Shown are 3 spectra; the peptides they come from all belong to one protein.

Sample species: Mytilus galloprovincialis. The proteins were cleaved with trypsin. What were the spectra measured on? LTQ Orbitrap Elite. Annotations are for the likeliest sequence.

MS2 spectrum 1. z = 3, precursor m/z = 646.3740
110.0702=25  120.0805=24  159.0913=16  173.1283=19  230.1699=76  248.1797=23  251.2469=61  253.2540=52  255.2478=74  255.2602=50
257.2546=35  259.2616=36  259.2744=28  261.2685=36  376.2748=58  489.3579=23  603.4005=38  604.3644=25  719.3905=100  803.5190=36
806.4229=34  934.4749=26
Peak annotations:
y1 +K(tmt) 376.2748
y2 +I 489.3579
y3 +N 603.4005
y5 +SL 803.5190
b4 604.3644
b5 +N(deam) 719.3905
b6 +S 806.4229
b7 +Q 934.4749
Imm-F 120.0805
intact tag 230.1699
Best candidate: (tmt)-LFGGN(deam)SQTVSLNIK(tmt), 99%

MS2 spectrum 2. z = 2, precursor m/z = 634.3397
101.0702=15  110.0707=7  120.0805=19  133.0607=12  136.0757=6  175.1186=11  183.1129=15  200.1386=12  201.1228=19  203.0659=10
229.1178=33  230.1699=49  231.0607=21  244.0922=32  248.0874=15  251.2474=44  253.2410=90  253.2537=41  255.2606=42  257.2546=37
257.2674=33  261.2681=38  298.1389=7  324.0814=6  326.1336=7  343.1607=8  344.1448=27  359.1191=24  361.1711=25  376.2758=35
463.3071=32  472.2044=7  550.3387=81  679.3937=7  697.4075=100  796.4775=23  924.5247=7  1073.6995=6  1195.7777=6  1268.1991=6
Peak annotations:
y1 +K(tmt) 376.2758
y2 +S 463.3071
y3 +S 550.3387
y4 +F 697.4075
y5 +V 796.4775
b2 +ID 229.1178
b3 +D 344.1448
b4 +Q 472.2044
y4-H2O 679.3937
b3-H2O 326.1336
a2 201.1228
internal-DQV 343.1607
internal-DDQ 359.1191
Imm-Q 101.0702
Imm-F 120.0805
intact tag 230.1699
Best candidate: IDDQVFSSK(tmt), 99%

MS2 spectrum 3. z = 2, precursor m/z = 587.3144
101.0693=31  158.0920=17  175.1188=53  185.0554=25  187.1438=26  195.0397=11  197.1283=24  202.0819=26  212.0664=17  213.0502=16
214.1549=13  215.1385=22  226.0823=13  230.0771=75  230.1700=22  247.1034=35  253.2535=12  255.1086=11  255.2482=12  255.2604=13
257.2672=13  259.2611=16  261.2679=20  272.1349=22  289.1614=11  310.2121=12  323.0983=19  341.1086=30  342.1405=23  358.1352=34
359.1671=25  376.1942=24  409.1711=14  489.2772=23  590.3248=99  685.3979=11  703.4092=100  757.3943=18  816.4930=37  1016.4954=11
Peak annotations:
y1 +R 175.1188
y2 +N 289.1614
y3 +S 376.1942
y4 +I 489.2772
y5 +T 590.3248
y6 +I 703.4092
y7 +L 816.4930
b2 +DN 230.0771
b3 +Q 358.1352
y1-NH3 158.0920
y2-NH3 272.1349
y3-NH3 359.1671
y6-H2O 685.3979
b2-H2O 212.0664
b2-NH3 213.0502
b3-NH3 341.1086
a2 202.0819
internal-IT-CO 187.1438
internal-IT-H2O 197.1283
internal-IT 215.1385
Imm-Q 101.0693
Best candidate: DNQLITISNR, 99%

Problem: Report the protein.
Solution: Obscurin-RhoGEF (MGAL_10B050380, A0A8B6D3Z8).